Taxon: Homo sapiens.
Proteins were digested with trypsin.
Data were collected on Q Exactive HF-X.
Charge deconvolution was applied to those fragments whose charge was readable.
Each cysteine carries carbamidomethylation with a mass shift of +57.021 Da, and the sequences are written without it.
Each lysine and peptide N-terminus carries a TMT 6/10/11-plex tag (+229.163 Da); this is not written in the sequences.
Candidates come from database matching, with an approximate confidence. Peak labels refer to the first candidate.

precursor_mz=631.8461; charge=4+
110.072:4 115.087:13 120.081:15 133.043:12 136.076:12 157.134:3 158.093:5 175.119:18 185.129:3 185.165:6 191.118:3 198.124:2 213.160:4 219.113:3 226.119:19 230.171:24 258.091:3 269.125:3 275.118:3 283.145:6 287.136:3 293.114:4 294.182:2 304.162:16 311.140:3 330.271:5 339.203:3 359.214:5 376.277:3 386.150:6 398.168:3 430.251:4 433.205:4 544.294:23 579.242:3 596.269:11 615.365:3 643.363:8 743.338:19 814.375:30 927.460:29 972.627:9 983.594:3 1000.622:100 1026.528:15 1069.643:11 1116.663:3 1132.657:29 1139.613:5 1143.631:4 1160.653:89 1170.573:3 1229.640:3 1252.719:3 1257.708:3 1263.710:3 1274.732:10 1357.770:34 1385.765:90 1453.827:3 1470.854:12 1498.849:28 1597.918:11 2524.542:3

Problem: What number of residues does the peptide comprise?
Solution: Residues: 17.

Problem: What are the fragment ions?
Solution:
| m/z | ion |
|---|---|
| 175.119 | y1 +R |
| 304.162 | y2 +E |
| 433.205 | y3 +E |
| 596.269 | y4 +Y |
| 743.338 | y5 +F |
| 814.375 | y6 +A |
| 927.460 | y7 +I |
| 1026.528 | y8 +V |
| 1139.613 | y9 +I |
| 359.214 | b1 +E |
| 430.251 | b2 +A |
| 544.294 | b3 +N |
| 643.363 | b4 +V |
| 1000.622 | b5 +K |
| 1160.653 | b6 +C |
| 1257.708 | b7 +P |
| 1385.765 | b8 +Q |
| 1498.849 | b9 +I |
| 1597.918 | b10 +V |
| 158.093 | y1-NH3 |
| 287.136 | y2-NH3 |
| 579.242 | y4-NH3 |
| 983.594 | b5-NH3 |
| 1143.631 | b6-NH3 |
| 615.365 | a4 |
| 972.627 | a5 |
| 1132.657 | a6 |
| 1357.770 | a8 |
| 1470.854 | a9 |
| 157.134 | int. IA-CO |
| 185.129 | int. IA |
| 185.165 | int. IV-CO |
| 191.118 | int. AF-CO |
| 198.124 | int. PQ-CO |
| 213.160 | int. IV |
| 219.113 | int. AF |
| 226.119 | int. PQ |
| 258.091 | int. CP |
| 283.145 | int. FY-CO |
| 293.114 | int. YE |
| 311.140 | int. FY |
| 339.203 | int. PQI |
| 386.150 | int. CPQ |
| 120.081 | immonium F |
| 133.043 | immonium C(cam) |
| 136.076 | immonium Y |
| 230.171 | intact tag |

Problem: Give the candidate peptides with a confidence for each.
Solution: EANVKCPQIVIAFYEER
Certainty: 99%
Other possibilities: none

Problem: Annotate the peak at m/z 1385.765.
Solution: m/z: 1385.765 | Ion: b8 | Description: the first 8 residues (EANVKCPQ), charge 1+

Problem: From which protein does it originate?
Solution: Chromobox protein homolog 5 (CBX5, P45973), residues 155 to 171.

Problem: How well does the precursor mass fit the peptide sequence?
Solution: The error is -0.3 ppm, given a calculated m/z of 631.8463.